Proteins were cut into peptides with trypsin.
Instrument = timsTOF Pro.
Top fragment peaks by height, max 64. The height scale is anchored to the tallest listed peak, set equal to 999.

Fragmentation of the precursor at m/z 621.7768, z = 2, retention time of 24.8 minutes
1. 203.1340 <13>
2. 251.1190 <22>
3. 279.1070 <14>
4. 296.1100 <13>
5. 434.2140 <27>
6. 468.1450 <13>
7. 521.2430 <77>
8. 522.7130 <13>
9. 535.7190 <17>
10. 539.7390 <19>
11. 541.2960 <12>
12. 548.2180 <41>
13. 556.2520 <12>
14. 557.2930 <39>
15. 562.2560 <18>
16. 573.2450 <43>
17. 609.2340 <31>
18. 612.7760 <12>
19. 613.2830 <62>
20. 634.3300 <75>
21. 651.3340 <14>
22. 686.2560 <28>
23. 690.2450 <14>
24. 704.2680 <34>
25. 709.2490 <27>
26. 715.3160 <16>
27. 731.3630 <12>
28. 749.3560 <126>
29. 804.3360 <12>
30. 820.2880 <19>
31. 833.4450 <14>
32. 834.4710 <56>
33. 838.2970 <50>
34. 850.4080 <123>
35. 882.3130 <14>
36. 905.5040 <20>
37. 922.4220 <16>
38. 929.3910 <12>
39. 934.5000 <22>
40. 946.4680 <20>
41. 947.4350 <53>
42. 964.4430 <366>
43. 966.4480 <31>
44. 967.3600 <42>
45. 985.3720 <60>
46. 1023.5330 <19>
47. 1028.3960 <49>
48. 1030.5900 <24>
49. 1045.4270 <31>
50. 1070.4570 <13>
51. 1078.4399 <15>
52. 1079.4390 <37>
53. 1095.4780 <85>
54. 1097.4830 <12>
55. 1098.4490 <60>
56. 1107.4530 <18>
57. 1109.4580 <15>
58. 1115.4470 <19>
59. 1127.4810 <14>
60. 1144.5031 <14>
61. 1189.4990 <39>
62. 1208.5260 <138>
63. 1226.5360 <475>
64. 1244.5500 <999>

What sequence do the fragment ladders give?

The 2+ precursor at m/z 621.7768 corresponds to a neutral mass of 1241.539 Da.

The y ions, taken from the C-terminus, build up from water plus a proton (19.018):
y? 434.2140: +415.1962 = a gap that this step does not resolve
y? 521.2430: +87.0290 = S
y? 634.3300: +113.0870 = L/I
y? 749.3560: +115.0260 = D
y? 850.4080: +101.0520 = T
y? 964.4430: +114.0350 = N
y? 1095.4780: +131.0350 = M
The whole peptide (MH+) lies 147.07 above the last y ion, matching F

That gives FMNTDLS[gap 415.1962]; these steps do not settle the rest. Read L as L or I.

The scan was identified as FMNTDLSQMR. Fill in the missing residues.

QMR weighs 415.200, for the gap of 415.1962.
Whole peptide: calculated 1241.553 Da, measured 1241.539.

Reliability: 0.99
Matched peaks: a2 = 251.12, y3 = 434.21, y4 = 521.24, y9-NH3++ = 539.74, b5 = 609.23, precursor-H2O++ = 612.78, y5 = 634.33, y6 = 749.36, y7 = 850.41, y8-NH3 = 947.44, y8 = 964.44, y9-NH3 = 1078.44, y9 = 1095.48